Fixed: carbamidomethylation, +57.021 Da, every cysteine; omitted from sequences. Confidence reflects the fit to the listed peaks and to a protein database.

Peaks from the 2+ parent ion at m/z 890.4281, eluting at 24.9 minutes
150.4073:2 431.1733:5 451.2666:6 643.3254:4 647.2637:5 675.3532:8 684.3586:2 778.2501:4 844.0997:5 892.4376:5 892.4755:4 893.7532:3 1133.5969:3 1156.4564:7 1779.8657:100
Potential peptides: {"ATEETDPARSGVDIYR": 0.60}
Precursor neutral mass: 1778.842 Da
Interpreted peaks:
451.2666 y(3) +IYR
1133.5969 y(10)
675.3532 y(12)++ +TD
431.1733 b(4)
647.2637 b(6) +TD

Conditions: The biological material was derived from Caulobacter vibrioides NA1000. Sample conditions: strain: NA1000; material: whole cells. Proteins were digested with trypsin. Instrument used: timsTOF Pro.